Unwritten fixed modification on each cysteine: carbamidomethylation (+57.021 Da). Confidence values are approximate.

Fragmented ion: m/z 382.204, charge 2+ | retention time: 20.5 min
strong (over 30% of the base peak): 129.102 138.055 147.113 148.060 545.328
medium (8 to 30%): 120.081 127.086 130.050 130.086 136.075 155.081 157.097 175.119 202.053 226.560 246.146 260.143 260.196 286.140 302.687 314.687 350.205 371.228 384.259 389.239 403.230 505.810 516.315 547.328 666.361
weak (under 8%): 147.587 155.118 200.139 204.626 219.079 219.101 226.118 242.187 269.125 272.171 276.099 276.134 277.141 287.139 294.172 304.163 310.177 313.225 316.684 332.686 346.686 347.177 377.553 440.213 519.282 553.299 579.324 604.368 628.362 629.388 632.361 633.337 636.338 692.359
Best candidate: AM(+15.99)GVELK
Confidence in the match: 0.99
Mods: oxidation on M2
Chemical formula: C32H58N8O11S
Backbone bonds with an ion: 6 of 6
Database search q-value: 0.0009
Source protein: glutamate formimidoyltransferase (ftcD, A0ABX5QQN5)
Position in protein: 215-221
Fragment matches: y1-H2O = 129.102, y5 = 545.328, y1 = 147.113, y2 = 260.196, b2-CH4SO = 155.081, y1-NH3 = 130.086, int GVE = 286.140, y6-CH4SO^2+ = 314.687, precursor-CH4SO^2+ = 350.205, y3-H2O = 371.228, y3 = 389.239, y6-CH4SO = 628.362, y6 = 692.359, b5-CH4SO = 440.213, b2 = 219.079, y6^2+ = 346.686, b3 = 276.099, y2-H2O = 242.187, b6-CH4SO = 553.299

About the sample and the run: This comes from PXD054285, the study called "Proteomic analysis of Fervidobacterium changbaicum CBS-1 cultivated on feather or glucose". Organism of origin: Fervidobacterium changbaicum. Conditions of this sample: strain: CBS-1; genome: CP026721. Protein cleavage by trypsin. These spectra were measured on Orbitrap Exploris 480.